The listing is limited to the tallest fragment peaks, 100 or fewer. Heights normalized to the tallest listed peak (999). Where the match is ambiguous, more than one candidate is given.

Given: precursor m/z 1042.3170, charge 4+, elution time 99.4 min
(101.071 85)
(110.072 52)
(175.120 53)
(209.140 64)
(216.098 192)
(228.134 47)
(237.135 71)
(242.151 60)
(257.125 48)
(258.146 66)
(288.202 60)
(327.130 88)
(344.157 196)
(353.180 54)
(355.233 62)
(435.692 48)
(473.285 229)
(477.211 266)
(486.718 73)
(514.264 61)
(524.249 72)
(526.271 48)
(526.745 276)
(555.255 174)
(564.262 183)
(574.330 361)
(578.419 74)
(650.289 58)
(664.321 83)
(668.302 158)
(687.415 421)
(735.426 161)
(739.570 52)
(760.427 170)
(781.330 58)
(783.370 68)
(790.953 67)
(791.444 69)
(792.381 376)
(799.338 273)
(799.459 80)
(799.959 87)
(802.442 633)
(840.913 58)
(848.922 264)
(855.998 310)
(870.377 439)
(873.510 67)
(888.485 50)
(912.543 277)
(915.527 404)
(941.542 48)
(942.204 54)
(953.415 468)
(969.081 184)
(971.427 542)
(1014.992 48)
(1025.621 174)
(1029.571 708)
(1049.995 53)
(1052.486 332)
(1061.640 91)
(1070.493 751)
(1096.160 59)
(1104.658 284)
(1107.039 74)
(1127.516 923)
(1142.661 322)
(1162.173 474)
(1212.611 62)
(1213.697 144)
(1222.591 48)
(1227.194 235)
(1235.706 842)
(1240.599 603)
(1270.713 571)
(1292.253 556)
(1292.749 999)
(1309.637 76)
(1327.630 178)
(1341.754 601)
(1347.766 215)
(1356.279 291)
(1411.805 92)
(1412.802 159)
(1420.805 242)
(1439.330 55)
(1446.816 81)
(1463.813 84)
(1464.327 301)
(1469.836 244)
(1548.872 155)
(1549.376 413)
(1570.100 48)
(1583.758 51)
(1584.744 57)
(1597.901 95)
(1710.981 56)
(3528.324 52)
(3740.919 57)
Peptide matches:
#1 HVGTEGSMATVGLSQQLFDSALLLLQKAGALNLDITGQLR (confidence 0.99)
Chemical formula: C182H305N51O58S | Calculated monoisotopic mass: 4165.2205 Da | Protein: BPI fold-containing family B member 2 (BPIFB2, Q8N4F0) | Residues: 247-286 | Species: Homo sapiens | Precursor neutral mass: 4165.239 Da | Residues whose order the peaks leave open: H1-V2, G3-E5, G6-S7, S20-A21, G37-Q38
Interpreted peaks:
y1 +R 175.120
y2 +L 288.202
y4 +GQ 473.285
y5 +T 574.330
y6 +I 687.415
y7 +D 802.442
y8 +L 915.527
y9 +N 1029.571
y10 +L 1142.661
y11 +A 1213.697
y12 +G 1270.713
y13 +A 1341.754
y14 +K 1469.836
y14++ 735.426
y15 +Q 1597.901
y15++ 799.459
y16 +L 1710.981
y16++ 855.998
y17++ +L 912.543
y18++ +L 969.081
y19++ +L 1025.621
y21++ +SA 1104.658
y22++ +D 1162.173
y23++ +F 1235.706
y24++ +L 1292.253
y25++ +Q 1356.279
y27++ +SQ 1463.813
y29++ +GL 1548.872
b2 +HV 237.135
b5 +GTE 524.249
b7 +GS 668.302
b8 +M 799.338
b9 +A 870.377
b9++ 435.692
b10 +T 971.427
b11 +V 1070.493
b12 +G 1127.516
b12++ 564.262
b13 +L 1240.599
b14 +S 1327.630
b14++ 664.321
b16 +QQ 1583.758
b16++ 792.381
b17++ +L 848.922
y15-NH3++ 790.953
y21-NH3++ 1096.160
y23-NH3++ 1227.194
y25-NH3++ 1347.766
y26-NH3++ 1411.805
b7-H2O 650.289
b8-H2O 781.330
b10-H2O 953.415
b10-H2O++ 477.211
b11-H2O 1052.486
b11-H2O++ 526.745
b12-H2O++ 555.255
b13-H2O 1222.591
b14-H2O 1309.637
b16-H2O++ 783.370
b21-H2O++ 1049.995
b22-NH3++ 1107.039
a2 209.140
a13 1212.611
int(SQ) 216.098
int(LN) 228.134
int(QL) 242.151
int(QQ) 257.125
int(VGT) 258.146
int(SQQ) 344.157
int(LLQ) 355.233
immonium Q 101.071
immonium H 110.072
y15++ 13C 799.959
y24++ 13C 1292.749
y29++ 13C 1549.376

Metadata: The material is from Homo sapiens. Recorded for this sample: material: saliva; clinical group: healthy. Protease: trypsin. Dissociation method: HCD.